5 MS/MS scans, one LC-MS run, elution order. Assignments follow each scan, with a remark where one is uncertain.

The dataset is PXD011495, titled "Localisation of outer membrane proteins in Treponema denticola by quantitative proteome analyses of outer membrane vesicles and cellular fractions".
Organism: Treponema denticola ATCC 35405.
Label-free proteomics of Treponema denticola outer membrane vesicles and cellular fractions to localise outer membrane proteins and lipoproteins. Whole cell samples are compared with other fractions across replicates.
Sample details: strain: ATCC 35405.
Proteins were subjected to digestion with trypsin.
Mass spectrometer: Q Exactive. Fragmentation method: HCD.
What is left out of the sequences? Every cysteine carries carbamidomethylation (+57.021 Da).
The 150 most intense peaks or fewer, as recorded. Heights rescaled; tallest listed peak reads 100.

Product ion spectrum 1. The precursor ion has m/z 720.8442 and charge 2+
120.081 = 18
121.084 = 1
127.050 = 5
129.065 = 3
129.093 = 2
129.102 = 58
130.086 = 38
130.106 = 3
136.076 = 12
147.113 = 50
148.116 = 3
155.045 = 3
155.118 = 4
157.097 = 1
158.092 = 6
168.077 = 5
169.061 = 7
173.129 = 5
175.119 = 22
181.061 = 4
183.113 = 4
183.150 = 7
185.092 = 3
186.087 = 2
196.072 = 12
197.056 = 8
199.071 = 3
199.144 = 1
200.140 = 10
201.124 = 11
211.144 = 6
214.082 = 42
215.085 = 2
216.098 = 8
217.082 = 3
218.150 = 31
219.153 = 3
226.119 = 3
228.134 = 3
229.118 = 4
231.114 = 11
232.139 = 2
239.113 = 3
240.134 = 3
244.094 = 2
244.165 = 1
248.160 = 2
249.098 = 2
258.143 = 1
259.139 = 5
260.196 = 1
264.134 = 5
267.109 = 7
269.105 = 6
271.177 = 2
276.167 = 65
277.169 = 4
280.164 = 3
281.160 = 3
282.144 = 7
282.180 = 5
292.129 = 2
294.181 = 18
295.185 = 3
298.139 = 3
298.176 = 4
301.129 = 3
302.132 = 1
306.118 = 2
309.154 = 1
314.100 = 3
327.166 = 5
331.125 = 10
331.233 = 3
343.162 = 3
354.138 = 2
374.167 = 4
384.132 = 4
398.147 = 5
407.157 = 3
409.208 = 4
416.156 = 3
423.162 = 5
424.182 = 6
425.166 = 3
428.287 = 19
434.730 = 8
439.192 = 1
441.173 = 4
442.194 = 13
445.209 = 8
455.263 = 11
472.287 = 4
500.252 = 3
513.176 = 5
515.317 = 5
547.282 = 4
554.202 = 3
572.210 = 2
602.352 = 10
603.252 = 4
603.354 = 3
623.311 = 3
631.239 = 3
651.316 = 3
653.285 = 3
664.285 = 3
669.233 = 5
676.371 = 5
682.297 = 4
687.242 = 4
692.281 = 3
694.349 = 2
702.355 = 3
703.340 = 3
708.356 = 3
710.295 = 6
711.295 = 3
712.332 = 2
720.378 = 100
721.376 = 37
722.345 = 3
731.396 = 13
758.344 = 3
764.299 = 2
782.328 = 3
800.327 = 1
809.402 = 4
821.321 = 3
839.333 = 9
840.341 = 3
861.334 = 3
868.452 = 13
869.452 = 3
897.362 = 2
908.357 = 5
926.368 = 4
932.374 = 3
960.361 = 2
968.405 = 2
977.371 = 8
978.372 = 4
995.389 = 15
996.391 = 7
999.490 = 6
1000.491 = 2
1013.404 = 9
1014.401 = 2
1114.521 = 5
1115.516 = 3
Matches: {"[+42.0106]-GNLDMHESSPLAK": 0.70, "anything else": 0.30}
Measured neutral mass: 1439.674 Da
Peak assignments:
y1-H2O: 129.102
y1-NH3: 130.086
y1-H2O+i: 130.106
y1: 147.113
y1+i: 148.116
internal SP-CO: 157.097
internal PL-CO: 183.150
internal SP: 185.092
a2: 186.087
b2-H2O: 196.072
b2-NH3: 197.056
internal ES-H2O: 199.071
y2-H2O: 200.140
y2-NH3: 201.124
internal PL: 211.144
b2: 214.082
b2+i: 215.085
internal ES: 217.082
y2: 218.150
y2+i: 219.153
internal NL: 228.134
internal LD: 229.118
internal HE-CO: 239.113
internal HE-H2O: 249.098
internal HE: 267.109
internal MH: 269.105
internal SPL-H2O: 280.164
internal PLA: 282.180
internal SPL: 298.176
b3-H2O: 309.154
b3: 327.166
y3: 331.233
internal NLD: 343.162
internal HES: 354.138
internal DMH: 384.132
internal MHE: 398.147
b4-H2O: 424.182
b4-NH3: 425.166
y4: 428.287
y8^2: 434.730
internal HESS: 441.173
b4: 442.194
y9^2: 500.252
internal DMHE: 513.176
y5: 515.317
y6: 602.352
y6+i: 603.354
a6: 682.297
b6-H2O: 692.281
b6: 710.295
b6+i: 711.295
precursor-NH3^2: 712.332
y7: 731.396
b7-H2O: 821.321
b7: 839.333
b7+i: 840.341
y8: 868.452
y8+i: 869.452
b8-H2O: 908.357
b8: 926.368
b9-H2O: 995.389
b9-H2O+i: 996.391
y9: 999.490
y9+i: 1000.491
b9: 1013.404
b9+i: 1014.401
y10: 1114.521
y10+i: 1115.516

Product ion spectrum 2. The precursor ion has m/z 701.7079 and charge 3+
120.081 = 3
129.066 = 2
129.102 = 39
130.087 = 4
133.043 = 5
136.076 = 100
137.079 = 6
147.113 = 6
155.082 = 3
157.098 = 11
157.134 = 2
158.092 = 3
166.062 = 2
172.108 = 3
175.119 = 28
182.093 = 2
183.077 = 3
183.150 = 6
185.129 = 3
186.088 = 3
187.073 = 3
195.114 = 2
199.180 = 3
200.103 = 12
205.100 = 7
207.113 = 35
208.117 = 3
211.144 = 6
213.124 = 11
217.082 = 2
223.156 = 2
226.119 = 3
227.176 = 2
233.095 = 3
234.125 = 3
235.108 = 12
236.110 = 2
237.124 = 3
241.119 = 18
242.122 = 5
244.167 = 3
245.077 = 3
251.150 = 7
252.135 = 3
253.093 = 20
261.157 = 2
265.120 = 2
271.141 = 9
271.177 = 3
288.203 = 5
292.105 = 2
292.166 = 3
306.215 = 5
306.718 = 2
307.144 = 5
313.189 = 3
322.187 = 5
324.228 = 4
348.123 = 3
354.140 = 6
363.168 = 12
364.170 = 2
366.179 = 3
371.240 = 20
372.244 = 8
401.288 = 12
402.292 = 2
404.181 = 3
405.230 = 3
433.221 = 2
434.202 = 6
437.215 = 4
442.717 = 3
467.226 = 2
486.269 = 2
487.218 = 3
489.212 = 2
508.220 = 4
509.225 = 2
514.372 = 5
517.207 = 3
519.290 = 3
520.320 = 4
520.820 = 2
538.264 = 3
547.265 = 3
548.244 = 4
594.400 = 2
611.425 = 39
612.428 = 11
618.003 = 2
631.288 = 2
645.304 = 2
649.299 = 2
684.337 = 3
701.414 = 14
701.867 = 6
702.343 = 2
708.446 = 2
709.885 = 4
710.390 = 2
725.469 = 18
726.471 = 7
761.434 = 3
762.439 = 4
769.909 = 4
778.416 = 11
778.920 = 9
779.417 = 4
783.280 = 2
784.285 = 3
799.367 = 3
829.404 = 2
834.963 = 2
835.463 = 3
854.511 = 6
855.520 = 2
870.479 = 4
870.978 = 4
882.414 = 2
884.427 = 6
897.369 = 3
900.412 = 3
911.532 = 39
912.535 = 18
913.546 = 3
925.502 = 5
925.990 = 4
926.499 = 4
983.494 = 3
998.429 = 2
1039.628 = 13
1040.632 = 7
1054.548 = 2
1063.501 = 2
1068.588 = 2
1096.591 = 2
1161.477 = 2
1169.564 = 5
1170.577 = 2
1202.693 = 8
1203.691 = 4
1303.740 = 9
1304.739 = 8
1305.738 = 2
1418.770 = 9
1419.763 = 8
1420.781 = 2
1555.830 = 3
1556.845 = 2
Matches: {"YAQALHDTYKGENPILIR via the M+1 peak": 0.99}
Mods: none
Bonds covered: 16 of 17
Measured neutral mass: 2102.102 Da (M+1 peak)
Peak assignments:
imm Y: 136.076
imm Y+i: 137.079
internal AL-CO: 157.134
y1-NH3: 158.092
internal AQ-CO: 172.108
y1: 175.119
internal PI-CO: 183.150
internal AL: 185.129
internal GE: 187.073
internal IL-CO: 199.180
internal AQ: 200.103
a2: 207.113
a2+i: 208.117
internal PI: 211.144
internal DT: 217.082
internal LH-CO: 223.156
internal IL: 227.176
b2: 235.108
b2+i: 236.110
internal TY-CO: 237.124
internal LH: 251.150
internal HD: 253.093
internal TY: 265.120
internal AQA: 271.141
y2-NH3: 271.177
y2: 288.203
internal YK: 292.166
y5^2: 306.215
y5^2+i: 306.718
internal QAL: 313.189
internal ALH: 322.187
internal PIL: 324.228
internal HDT: 354.140
b3: 363.168
b3+i: 364.170
internal LHD: 366.179
y3: 401.288
y3+i: 402.292
b4: 434.202
internal ALHD: 437.215
internal LHDT: 467.226
y4: 514.372
internal HDTY: 517.207
y9^2: 520.320
y9^2+i: 520.820
y5-NH3: 594.400
y5: 611.425
y5+i: 612.428
y6-NH3: 708.446
y12^2: 709.885
y12^2+i: 710.390
y6: 725.469
y6+i: 726.471
y13-NH3^2: 769.909
y13^2: 778.416
y13^2+i: 778.920
y13^2+2i: 779.417
b7: 799.367
y14^2: 834.963
y14^2+i: 835.463
y7: 854.511
y7+i: 855.520
y15^2: 870.479
y15^2+i: 870.978
b8-H2O: 882.414
b8: 900.412
y8: 911.532
y8+i: 912.535
y8+2i: 913.546
y16-H2O^2: 925.502
y16-NH3^2: 925.990
y16-NH3^2+i: 926.499
y9: 1039.628
y9+i: 1040.632
y10: 1202.693
y10+i: 1203.691
y11: 1303.740
y11+i: 1304.739
y11+2i: 1305.738
y12: 1418.770
y12+i: 1419.763
y13: 1555.830
y13+i: 1556.845

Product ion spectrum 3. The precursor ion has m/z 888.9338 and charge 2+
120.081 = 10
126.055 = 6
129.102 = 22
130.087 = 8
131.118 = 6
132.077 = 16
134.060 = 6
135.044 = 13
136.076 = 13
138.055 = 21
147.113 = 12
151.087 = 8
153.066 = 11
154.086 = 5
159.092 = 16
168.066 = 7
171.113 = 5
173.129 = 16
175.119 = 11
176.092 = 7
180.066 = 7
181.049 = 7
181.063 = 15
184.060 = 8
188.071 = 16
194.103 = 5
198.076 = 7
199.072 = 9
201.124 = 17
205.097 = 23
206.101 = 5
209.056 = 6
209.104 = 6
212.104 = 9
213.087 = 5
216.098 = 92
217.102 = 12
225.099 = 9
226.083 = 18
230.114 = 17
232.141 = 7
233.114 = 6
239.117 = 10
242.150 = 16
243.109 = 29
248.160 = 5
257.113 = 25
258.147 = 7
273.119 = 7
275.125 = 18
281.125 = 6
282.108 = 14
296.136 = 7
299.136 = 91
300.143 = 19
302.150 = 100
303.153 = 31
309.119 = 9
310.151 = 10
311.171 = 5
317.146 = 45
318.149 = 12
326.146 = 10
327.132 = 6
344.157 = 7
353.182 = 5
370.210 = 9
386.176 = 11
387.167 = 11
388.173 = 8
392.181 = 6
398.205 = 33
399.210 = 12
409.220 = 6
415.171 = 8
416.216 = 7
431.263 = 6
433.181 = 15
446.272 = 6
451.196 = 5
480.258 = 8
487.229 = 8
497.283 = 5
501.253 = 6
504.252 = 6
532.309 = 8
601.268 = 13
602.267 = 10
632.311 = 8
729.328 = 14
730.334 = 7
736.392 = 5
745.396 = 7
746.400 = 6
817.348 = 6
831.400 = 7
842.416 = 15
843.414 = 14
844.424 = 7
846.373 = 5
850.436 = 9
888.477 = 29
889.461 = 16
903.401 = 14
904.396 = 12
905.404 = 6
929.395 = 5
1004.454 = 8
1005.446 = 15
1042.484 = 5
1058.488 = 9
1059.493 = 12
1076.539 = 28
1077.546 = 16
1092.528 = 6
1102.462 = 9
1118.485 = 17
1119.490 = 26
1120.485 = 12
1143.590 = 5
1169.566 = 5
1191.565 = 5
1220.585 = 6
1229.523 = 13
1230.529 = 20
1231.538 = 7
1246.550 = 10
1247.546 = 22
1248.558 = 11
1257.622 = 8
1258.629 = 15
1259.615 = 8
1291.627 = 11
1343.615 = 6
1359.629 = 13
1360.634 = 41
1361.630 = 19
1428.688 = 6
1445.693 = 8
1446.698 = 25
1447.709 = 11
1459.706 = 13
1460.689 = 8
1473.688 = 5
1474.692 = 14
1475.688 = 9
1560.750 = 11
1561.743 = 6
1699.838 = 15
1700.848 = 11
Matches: {"NQTQLDPENGFTNAVK via the M+1 peak": 0.90}
Mods: none
Bonds covered: 8 of 15
Measured neutral mass: 1775.853 Da (M+1 peak)
Peak assignments:
imm F: 120.081
y1-H2O: 129.102
y1-NH3: 130.087
y1: 147.113
b2-H2O: 225.099
b2-NH3: 226.083
b2: 243.109
b3-H2O: 326.146
b3-NH3: 327.132
b3: 344.157
y4: 431.263
y5: 532.309
y8: 850.436
y10: 1076.539
y10+i: 1077.546
y11: 1191.565

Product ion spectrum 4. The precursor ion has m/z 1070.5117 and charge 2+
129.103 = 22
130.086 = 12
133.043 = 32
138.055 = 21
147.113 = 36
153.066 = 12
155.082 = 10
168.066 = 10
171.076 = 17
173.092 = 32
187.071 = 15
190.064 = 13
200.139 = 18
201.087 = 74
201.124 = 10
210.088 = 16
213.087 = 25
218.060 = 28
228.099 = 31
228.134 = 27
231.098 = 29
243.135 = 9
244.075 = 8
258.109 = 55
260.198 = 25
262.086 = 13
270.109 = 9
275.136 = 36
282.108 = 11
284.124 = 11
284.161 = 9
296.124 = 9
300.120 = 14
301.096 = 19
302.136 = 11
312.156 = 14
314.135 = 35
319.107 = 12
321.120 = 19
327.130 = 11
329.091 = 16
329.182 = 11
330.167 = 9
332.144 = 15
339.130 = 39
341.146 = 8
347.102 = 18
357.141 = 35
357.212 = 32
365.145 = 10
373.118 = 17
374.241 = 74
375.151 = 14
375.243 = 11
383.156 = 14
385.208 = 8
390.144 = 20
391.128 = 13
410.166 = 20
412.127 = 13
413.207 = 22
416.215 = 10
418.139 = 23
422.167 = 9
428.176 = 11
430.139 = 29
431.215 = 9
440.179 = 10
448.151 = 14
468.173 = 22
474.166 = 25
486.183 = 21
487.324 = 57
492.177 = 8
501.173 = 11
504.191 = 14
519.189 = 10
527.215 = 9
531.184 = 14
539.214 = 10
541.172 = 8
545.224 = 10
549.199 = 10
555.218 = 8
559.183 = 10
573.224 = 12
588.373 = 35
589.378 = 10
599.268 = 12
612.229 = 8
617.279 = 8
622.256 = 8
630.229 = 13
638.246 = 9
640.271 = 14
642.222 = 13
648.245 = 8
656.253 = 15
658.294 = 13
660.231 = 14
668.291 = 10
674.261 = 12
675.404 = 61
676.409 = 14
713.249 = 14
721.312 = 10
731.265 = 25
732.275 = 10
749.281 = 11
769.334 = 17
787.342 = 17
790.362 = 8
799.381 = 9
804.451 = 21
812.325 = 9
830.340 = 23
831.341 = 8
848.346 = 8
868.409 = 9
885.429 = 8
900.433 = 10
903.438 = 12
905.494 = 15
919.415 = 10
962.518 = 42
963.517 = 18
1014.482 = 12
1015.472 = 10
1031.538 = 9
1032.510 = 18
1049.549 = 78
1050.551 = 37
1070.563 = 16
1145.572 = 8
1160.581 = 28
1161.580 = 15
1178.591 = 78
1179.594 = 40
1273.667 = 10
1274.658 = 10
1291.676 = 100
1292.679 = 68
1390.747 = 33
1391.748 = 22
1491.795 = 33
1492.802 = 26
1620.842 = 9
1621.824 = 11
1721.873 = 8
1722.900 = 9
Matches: {"AEGCTETVIESGTESTLNIK via the M+1 peak": 0.99}
Mods: only the fixed ones
Bonds covered: 18 of 19
Measured neutral mass: 2139.009 Da (M+1 peak)
Peak assignments:
y1-H2O: 129.103
y1-NH3: 130.086
imm C(cam): 133.043
y1: 147.113
a2: 173.092
internal EG: 187.071
internal GC-CO: 190.064
internal LN-CO: 200.139
b2: 201.087
internal TV: 201.124
internal TE-H2O: 213.087
internal GC: 218.060
internal LN: 228.134
internal TE: 231.098
internal IE: 243.135
internal CT-H2O: 244.075
b3: 258.109
y2: 260.198
internal CT: 262.086
internal GCT-H2O: 301.096
internal ETV-H2O: 312.156
internal TET-H2O: 314.135
internal GCT: 319.107
internal EGC-H2O: 329.091
internal TLN: 329.182
internal ETV: 330.167
internal TET: 332.144
internal EGC: 347.102
y3-NH3: 357.212
internal CTE-H2O: 373.118
y3: 374.241
internal ESGT: 375.151
y3+i: 375.243
a4: 390.144
internal CTE: 391.128
internal STLN: 416.215
b4: 418.139
internal TETV: 431.215
internal EGCT: 448.151
y4: 487.324
internal CTET: 492.177
b5-H2O: 501.173
b5: 519.189
y5: 588.373
y5+i: 589.378
y6: 675.404
y6+i: 676.409
b7-H2O: 731.265
b7-H2O+i: 732.275
b7: 749.281
y7: 804.451
b8-H2O: 830.340
b8-H2O+i: 831.341
b8: 848.346
y8: 905.494
y9: 962.518
y9+i: 963.517
y10-H2O: 1031.538
y10: 1049.549
y10+i: 1050.551
y11-H2O: 1160.581
y11-H2O+i: 1161.580
y11: 1178.591
y11+i: 1179.594
y12-H2O: 1273.667
y12-NH3: 1274.658
y12: 1291.676
y12+i: 1292.679
y13: 1390.747
y13+i: 1391.748
y14: 1491.795
y14+i: 1492.802
y15: 1620.842
y16: 1721.873

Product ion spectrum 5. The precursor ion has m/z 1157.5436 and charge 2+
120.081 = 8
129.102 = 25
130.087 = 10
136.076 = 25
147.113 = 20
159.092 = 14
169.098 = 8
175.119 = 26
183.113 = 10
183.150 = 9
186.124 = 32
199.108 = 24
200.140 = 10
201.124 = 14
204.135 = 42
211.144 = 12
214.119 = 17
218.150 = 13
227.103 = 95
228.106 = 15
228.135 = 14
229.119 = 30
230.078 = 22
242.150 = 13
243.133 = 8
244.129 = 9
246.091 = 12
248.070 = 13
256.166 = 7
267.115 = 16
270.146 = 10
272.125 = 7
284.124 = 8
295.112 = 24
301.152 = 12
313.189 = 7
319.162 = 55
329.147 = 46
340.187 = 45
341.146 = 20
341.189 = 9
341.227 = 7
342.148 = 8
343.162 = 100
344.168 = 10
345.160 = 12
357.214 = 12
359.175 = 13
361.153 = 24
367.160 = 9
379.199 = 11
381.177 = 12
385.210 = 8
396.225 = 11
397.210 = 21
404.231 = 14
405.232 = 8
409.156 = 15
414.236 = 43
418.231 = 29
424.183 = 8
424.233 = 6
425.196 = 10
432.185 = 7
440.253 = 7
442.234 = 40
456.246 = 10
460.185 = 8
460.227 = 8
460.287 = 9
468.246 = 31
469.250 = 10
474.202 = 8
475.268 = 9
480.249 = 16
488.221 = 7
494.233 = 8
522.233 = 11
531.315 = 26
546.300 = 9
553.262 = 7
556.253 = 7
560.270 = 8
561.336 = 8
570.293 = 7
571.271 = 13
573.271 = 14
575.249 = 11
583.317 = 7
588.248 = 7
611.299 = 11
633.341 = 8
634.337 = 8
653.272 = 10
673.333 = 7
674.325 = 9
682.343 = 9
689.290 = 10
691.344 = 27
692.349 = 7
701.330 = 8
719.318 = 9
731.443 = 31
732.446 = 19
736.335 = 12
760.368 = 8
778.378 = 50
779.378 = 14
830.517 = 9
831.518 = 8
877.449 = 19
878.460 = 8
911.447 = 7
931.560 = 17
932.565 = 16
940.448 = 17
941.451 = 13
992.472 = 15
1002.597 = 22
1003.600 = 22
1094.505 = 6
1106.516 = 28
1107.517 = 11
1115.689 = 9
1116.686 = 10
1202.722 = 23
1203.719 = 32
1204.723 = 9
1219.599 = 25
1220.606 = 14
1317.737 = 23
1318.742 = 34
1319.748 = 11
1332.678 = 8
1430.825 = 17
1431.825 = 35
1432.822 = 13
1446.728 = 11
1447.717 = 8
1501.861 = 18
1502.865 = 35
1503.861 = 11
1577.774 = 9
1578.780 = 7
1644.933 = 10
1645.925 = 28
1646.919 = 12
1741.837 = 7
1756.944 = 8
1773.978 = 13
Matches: {"LDNVMYMNIINDVSCLVDGK via the M+1 peak": 0.80, "LDNVMYMN[+0.9840]IINDVSCLVDGK": 0.10}
Measured neutral mass: 2313.073 Da (M+1 peak)
Peak assignments for the leading candidate:
y1-H2O: 129.102
y1-NH3: 130.087
imm Y: 136.076
y1: 147.113
y2-H2O: 186.124
a2: 201.124
y2: 204.135
b2: 229.119
internal VDG: 272.125
y3-H2O: 301.152
y3: 319.162
internal DNV: 329.147
b3: 343.162
b3+i: 344.168
internal NVM: 345.160
internal MNI: 359.175
internal SCL: 361.153
internal LVDG: 385.210
internal YMN: 409.156
a4: 414.236
y4: 418.231
b4: 442.234
internal IIND: 456.246
internal DNVM: 460.185
internal VSCL: 460.227
internal CLVD: 488.221
y5: 531.315
b5: 573.271
y6-H2O: 673.333
y6-NH3: 674.325
y6: 691.344
y6+i: 692.349
b6: 736.335
y7-H2O: 760.368
y7: 778.378
y7+i: 779.378
y8: 877.449
y8+i: 878.460
y9: 992.472
b9: 1094.505
y10: 1106.516
y10+i: 1107.517
y11: 1219.599
y11+i: 1220.606
y12: 1332.678
y13: 1446.728
y14: 1577.774
y14+i: 1578.780